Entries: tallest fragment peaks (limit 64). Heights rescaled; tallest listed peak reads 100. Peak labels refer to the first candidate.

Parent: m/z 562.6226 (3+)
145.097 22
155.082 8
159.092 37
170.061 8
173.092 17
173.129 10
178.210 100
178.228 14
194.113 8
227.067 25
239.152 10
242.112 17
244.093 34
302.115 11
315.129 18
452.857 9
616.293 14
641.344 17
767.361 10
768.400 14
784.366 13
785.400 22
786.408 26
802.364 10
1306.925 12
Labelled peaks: 145.097 is a2, 155.082 is b2-H2O, 159.092 is Imm-W, 173.092 is b2, 227.067 is y2-NH3, 242.112 is b3-H2O, 244.093 is y2, 302.115 is int. DW, 315.129 is y3, 616.293 is b6, 768.400 is y7-NH3, 784.366 is b7-H2O, 785.400 is y7, 802.364 is b7
Candidate: ATSIQDWVQKTIAE[Dehydrated]N (prob. 35%)

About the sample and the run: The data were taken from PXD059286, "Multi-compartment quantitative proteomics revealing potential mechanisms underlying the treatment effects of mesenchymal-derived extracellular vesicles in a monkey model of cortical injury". Biological source: Macaca mulatta. Conditions of this sample: material: depleted plasma; health: cortical injury of primary motor cortex; time: 14 days after injury (before second infusion). enzyme=trypsin. Instrument: Orbitrap Fusion Lumos; fragmentation: HCD.